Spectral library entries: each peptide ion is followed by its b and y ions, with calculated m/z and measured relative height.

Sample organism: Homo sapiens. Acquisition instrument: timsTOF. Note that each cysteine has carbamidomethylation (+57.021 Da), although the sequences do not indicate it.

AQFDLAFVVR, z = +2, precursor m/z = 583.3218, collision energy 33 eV
{274.187, 39} [y2]; {520.324, 87} [y4]; {591.361, 70} [y5]; {704.445, 100} [y6]; {819.472, 48} [y7]; {966.541, 73} [y8]

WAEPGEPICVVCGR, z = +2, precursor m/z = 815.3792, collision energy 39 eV
{258.124, 52} [b2]; {387.166, 100} [b3]; {491.239, 56} [y4]; {590.308, 39} [y5]; {670.283, 42} [b6]; {750.339, 21} [y6]
{863.423, 48} [y7]; {880.420, 50} [b8]; {960.475, 68} [y8]; {1238.587, 36} [b11]; {1243.592, 43} [y11]; {1443.672, 35} [y13]

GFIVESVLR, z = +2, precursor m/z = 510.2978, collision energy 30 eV
{387.271, 81} [y3]; {474.303, 43} [y4]; {603.346, 100} [y5]; {702.414, 72} [y6]; {815.499, 60} [y7]

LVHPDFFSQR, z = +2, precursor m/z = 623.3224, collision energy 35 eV
{213.160, 20} [b2]; {303.178, 26} [y2]; {350.219, 24} [b3]; {390.210, 22} [y3]; {537.278, 21} [y4]; {562.298, 14} [b5]
{684.346, 30} [y5]; {709.367, 26} [b6]; {799.373, 39} [y6]; {896.426, 100} [y7]; {1033.485, 28} [y8]